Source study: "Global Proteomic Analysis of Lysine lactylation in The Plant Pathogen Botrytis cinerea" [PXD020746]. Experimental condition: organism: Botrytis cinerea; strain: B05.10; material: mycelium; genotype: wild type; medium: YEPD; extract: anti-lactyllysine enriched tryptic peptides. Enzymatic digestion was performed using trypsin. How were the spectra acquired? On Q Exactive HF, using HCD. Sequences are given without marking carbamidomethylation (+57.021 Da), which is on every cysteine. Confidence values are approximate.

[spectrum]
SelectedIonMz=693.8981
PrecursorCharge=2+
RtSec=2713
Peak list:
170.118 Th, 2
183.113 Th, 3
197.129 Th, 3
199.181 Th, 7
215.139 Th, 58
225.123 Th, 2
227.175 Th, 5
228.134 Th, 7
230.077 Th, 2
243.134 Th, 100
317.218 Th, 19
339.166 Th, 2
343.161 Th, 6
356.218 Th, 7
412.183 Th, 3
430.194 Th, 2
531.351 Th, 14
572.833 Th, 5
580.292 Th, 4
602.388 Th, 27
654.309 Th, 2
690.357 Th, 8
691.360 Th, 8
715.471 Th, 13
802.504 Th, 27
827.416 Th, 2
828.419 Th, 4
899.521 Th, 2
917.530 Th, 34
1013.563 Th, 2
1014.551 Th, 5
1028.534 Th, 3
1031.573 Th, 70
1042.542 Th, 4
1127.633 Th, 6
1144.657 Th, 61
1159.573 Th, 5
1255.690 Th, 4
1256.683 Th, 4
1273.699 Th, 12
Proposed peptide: IEINDSIAK[hydroxyisobutyryl]GLK
P(correct): 90%
Share of listed intensity explained: 89% | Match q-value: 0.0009 | Measured neutral mass: 1385.782 Da
Peak identities: 215.139 is a2, 225.123 is b2-H2O, 228.134 is internal-IN, 230.077 is internal-ND, 243.134 is b2, 317.218 is y3, 343.161 is internal-IND, 356.218 is b3, 430.194 is internal-INDS, 531.351 is y4, 572.833 is y10++, 602.388 is y5, 654.309 is b6-H2O, 715.471 is y6, 802.504 is y7, 899.521 is y8-H2O, 917.530 is y8, 1013.563 is y9-H2O, 1014.551 is y9-NH3, 1031.573 is y9, 1127.633 is y10-NH3, 1144.657 is y10, 1255.690 is y11-H2O, 1256.683 is y11-NH3, 1273.699 is y11